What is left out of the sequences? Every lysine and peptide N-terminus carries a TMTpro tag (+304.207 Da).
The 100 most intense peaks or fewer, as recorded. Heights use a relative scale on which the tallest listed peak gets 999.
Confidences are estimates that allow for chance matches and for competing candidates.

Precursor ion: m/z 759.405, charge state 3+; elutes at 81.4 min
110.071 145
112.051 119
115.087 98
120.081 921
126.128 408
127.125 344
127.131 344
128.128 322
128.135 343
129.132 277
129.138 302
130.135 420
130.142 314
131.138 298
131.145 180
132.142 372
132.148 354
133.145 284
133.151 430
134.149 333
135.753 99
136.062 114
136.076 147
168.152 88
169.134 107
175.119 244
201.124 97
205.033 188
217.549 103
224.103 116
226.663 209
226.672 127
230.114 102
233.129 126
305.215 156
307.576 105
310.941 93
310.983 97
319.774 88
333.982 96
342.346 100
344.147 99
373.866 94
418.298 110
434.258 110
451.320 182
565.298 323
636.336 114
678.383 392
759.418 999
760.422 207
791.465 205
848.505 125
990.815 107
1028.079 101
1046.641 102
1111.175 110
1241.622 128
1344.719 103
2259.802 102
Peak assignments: [(175.119, "y1"), (848.505, "y7"), (1241.622, "y10"), (434.258, "b1"), (565.298, "b2"), (678.383, "b3"), (791.465, "b4"), (230.114, "int QT"), (120.081, "immonium F"), (136.076, "immonium Y"), (305.215, "whole tag"), (126.128, "reporter"), (127.125, "reporter"), (127.131, "reporter"), (128.128, "reporter"), (128.135, "reporter"), (129.132, "reporter"), (129.138, "reporter"), (130.135, "reporter"), (130.142, "reporter"), (131.138, "reporter"), (131.145, "reporter"), (132.142, "reporter"), (132.148, "reporter"), (133.145, "reporter"), (133.151, "reporter"), (134.149, "reporter")]
Ranked matches:
1. EMLLFPYDDFQTAILR - 0.90
Formula: C100[13C]7H163N21[15N]2O29S
Monoisotopic mass: 2275.1883 Da
Source protein: Dedicator of cytokinesis protein 9 (DOCK9, Q9BZ29)
Taxon: Homo sapiens
Order not shown by the fragments: F5-P6, Y7-D9, F10-L15

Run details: The sample was prepared from Homo sapiens. Conditions of this sample: strain: LNCaP; material: nuclear lysate. Digestion was done with trypsin. Note that the data were acquired on Orbitrap Exploris 480 with HCD fragmentation.